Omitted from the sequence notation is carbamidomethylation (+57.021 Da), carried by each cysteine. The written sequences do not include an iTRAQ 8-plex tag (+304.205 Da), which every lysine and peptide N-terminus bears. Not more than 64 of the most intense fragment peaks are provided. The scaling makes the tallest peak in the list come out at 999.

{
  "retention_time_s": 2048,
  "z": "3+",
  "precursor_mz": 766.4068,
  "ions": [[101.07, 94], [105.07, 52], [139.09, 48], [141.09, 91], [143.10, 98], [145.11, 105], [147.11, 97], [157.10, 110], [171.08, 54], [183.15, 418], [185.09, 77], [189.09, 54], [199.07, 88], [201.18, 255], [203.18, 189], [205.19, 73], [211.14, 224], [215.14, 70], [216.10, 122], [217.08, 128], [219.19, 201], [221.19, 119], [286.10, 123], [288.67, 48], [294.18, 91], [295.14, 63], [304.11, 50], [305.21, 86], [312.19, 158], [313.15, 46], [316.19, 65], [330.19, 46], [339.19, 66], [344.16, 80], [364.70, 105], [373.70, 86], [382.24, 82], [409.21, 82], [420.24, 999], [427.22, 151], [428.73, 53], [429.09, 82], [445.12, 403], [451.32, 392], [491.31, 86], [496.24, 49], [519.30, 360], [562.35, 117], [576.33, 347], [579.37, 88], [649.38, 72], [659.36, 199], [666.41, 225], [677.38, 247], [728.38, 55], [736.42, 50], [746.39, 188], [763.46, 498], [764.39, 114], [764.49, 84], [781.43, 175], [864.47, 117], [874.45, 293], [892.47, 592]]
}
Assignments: y1 (451.32), y2 (579.37), y3 (666.41), y4 (763.46), y4^2 (382.24), b1 (420.24), b2 (519.30), b3 (576.33), b4 (677.38), b6 (892.47), y2-NH3 (562.35), y3-NH3 (649.38), b4-H2O (659.36), b5-H2O (746.39), b6-H2O (874.45), a2 (491.31), a6 (864.47), int VG (157.10), int TS-H2O (171.08), int PL-CO (183.15), int PS (185.09), int TS (189.09), int TD-H2O (199.07), int PL (211.14), int LT (215.14), int SQ (216.10), int TD (217.08), int TDS-H2O (286.10), int PLT-H2O (294.18), int SQP-H2O (295.14), int TDS (304.11), int PLT (312.19), int SQP (313.15), int PLTD (427.22), imm(Q) (101.07), whole tag (305.21)
Top hit: DVGTSQPLTDSEPSQK 80% or DVGTSQPLTDESPSQK 20%
The order of two neighbouring residues is in doubt.
Precursor neutral mass: 2296.199 Da

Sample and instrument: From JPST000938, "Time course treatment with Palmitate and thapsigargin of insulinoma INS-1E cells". The sample was sourced from Rattus rattus. Sample conditions: material: INS-1E insulinoma cells; strain: INS-1E. Enzyme used for proteolysis: trypsin. Mass spectrometer LTQ Orbitrap Velos, fragmentation HCD.